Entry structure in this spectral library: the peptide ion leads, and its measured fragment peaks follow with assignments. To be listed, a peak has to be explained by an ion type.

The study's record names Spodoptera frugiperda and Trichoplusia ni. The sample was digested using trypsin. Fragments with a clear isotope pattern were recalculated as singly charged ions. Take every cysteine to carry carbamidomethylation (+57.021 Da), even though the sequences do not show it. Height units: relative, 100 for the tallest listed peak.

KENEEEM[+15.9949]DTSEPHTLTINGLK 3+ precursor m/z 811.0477
110.0716 -> I=25 (immonium H)
129.1024 -> I=100 (y1-H2O)
130.0864 -> I=30 (y1-NH3)
147.1128 -> I=50 (y1)
171.0761 -> I=11 (int. TS-H2O)
189.0870 -> I=17 (int. TS)
199.0717 -> I=7 (int. DT-H2O)
207.1242 -> I=19 (int. PH-CO)
217.0820 -> I=7 (int. DT)
235.1190 -> I=53 (int. PH)
240.1346 -> I=23 (b2-H2O)
244.0926 -> I=11 (int. EN)
258.1457 -> I=10 (b2)
317.2176 -> I=19 (y3)
355.1596 -> I=9 (b3-NH3)
373.1363 -> I=7 (int. ENE)
431.2620 -> I=19 (y4)
544.3483 -> I=9 (y5)
645.3908 -> I=22 (y6)
758.4759 -> I=18 (y7)
759.3133 -> I=8 (b6)
841.5132 -> I=12 (y8-H2O)
859.5266 -> I=54 (y8)
978.5729 -> I=18 (y9-H2O)
996.5851 -> I=39 (y9)
1021.3771 -> I=10 (b8)
1075.6278 -> I=46 (y10-H2O)
1093.6378 -> I=93 (y10)
1338.4980 -> I=17 (b11)
1410.7584 -> I=15 (y13)
1869.7822 -> I=12 (b16-H2O)
Posterior probability: 0.99

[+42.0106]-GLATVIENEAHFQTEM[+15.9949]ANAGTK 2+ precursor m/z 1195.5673
110.0716 -> I=7 (immonium H)
120.0810 -> I=2 (immonium F)
129.1024 -> I=8 (y1-H2O)
130.0862 -> I=5 (y1-NH3)
147.1128 -> I=9 (y1)
173.0922 -> I=4 (int. AT)
185.1283 -> I=4 (a2)
201.1234 -> I=3 (int. TV)
213.1234 -> I=33 (b2)
248.1608 -> I=6 (y2)
256.1657 -> I=2 (a3)
284.1609 -> I=44 (b3)
305.1818 -> I=16 (y3)
357.2116 -> I=4 (a4)
367.1976 -> I=100 (b4-H2O)
376.2190 -> I=16 (y4)
385.2079 -> I=38 (b4)
466.2666 -> I=80 (b5-H2O)
484.2774 -> I=21 (b5)
490.2625 -> I=9 (y5)
561.2995 -> I=8 (y6)
597.3606 -> I=11 (b6)
644.3354 -> I=7 (y7-CH4SO)
773.3774 -> I=4 (y8-CH4SO)
874.4251 -> I=8 (y9-CH4SO)
938.4202 -> I=7 (y9)
969.4841 -> I=10 (b9)
1002.4883 -> I=4 (y10-CH4SO)
1066.4877 -> I=4 (y10)
1149.5610 -> I=16 (y11-CH4SO)
1177.5837 -> I=7 (b11)
1213.5503 -> I=8 (y11)
1286.6154 -> I=13 (y12-CH4SO)
1350.6132 -> I=8 (y12)
1357.6469 -> I=8 (y13-CH4SO)
1452.7111 -> I=5 (b13)
1486.6918 -> I=4 (y14-CH4SO)
1600.7312 -> I=7 (y15-CH4SO)
1665.7628 -> I=3 (b15-NH3)
1729.7740 -> I=7 (y16-CH4SO)
1842.8621 -> I=14 (y17-CH4SO)
Posterior probability: 0.99

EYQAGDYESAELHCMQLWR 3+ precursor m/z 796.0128
110.0717 -> I=20 (immonium H)
136.0758 -> I=100 (immonium Y)
159.0918 -> I=15 (immonium W)
175.1191 -> I=31 (y1)
244.0930 -> I=11 (int. AGD)
265.1186 -> I=76 (a2)
275.1031 -> I=46 (b2-H2O)
292.1293 -> I=21 (int. YQ)
293.1118 -> I=24 (b2)
361.1976 -> I=15 (y2)
403.1614 -> I=64 (b3-H2O)
421.1725 -> I=10 (b3)
474.2827 -> I=12 (y3)
602.3411 -> I=12 (y4)
733.3822 -> I=20 (y5)
893.4050 -> I=58 (y6)
1030.4705 -> I=98 (y7)
1143.5551 -> I=44 (y8)
1254.5878 -> I=9 (y9-H2O)
1272.5963 -> I=27 (y9)
1343.6349 -> I=24 (y10)
1430.6687 -> I=54 (y11)
1559.7090 -> I=19 (y12)
1722.7712 -> I=22 (y13)
1894.8204 -> I=21 (y15)
1965.8566 -> I=19 (y16)
2075.9062 -> I=19 (y17-H2O)
Posterior probability: 0.99

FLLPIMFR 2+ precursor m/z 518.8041
120.0808 -> I=57 (immonium F)
157.1084 -> I=1 (y1-H2O)
158.0922 -> I=3 (y1-NH3)
175.1187 -> I=15 (y1)
183.1489 -> I=16 (int. LP-CO)
211.1436 -> I=15 (int. LP)
233.1645 -> I=73 (a2)
245.1304 -> I=1 (int. IM)
251.1214 -> I=3 (int. MF-CO)
261.1594 -> I=44 (b2)
279.1172 -> I=3 (int. MF)
305.1603 -> I=5 (y2-NH3)
322.1862 -> I=4 (y2)
324.2279 -> I=1 (int. LLP)
342.1838 -> I=7 (int. PIM)
436.2018 -> I=5 (y3-NH3)
453.2267 -> I=16 (y3)
489.2510 -> I=1 (int. PIMF)
566.3101 -> I=13 (y4)
646.3406 -> I=6 (y5-NH3)
663.3630 -> I=100 (y5)
759.4202 -> I=2 (y6-NH3)
776.4466 -> I=25 (y6)
Posterior probability: 0.99